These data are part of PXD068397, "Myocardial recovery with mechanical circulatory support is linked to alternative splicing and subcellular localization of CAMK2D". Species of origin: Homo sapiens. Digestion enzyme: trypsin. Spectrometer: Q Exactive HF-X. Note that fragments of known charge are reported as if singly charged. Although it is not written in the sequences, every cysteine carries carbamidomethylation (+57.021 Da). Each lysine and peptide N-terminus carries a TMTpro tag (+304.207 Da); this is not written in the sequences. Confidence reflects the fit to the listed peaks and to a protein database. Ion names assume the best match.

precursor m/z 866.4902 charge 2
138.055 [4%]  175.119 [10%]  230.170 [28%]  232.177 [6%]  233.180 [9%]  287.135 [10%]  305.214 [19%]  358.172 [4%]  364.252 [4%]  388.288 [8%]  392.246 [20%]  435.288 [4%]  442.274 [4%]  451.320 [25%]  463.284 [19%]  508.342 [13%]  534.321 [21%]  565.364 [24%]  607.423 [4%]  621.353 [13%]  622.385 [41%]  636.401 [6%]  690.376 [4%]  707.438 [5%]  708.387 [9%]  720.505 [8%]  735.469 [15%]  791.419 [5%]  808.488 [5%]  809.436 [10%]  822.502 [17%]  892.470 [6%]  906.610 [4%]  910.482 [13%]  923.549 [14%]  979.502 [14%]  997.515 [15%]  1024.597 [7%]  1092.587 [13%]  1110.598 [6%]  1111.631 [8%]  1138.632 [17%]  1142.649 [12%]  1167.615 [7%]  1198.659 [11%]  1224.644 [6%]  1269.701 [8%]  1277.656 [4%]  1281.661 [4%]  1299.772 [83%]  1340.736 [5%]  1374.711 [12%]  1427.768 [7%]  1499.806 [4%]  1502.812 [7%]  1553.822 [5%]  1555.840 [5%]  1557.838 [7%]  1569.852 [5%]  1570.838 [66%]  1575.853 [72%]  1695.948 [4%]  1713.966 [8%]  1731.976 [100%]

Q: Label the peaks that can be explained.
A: 451.320 y1+, 508.342 y2+, 565.364 y3+, 622.385 y4+, 735.469 y5+, 822.502 y6+, 923.549 y7+, 1024.597 y8+, 1111.631 y9+, 1198.659 y10+, 1269.701 y11+, 1340.736 y12+, 392.246 b1+, 463.284 b2+, 534.321 b3+, 621.353 b4+, 708.387 b5+, 809.436 b6+, 910.482 b7+, 997.515 b8+, 1110.598 b9+, 1167.615 b10+, 1224.644 b11+, 1281.661 b12+, 690.376 b5-H2O+, 791.419 b6-H2O+, 892.470 b7-H2O+, 979.502 b8-H2O+, 1092.587 b9-H2O+, 364.252 a1+, 435.288 a2+, 1731.976 p+, 305.214 cleaved tag

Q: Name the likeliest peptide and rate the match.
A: SAASSTTSLGGGK
Assignment confidence: high
Next best: none

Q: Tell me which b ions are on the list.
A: b1, b2, b3, b4, b5, b6, b7, b8, b9, b10, b11 and b12.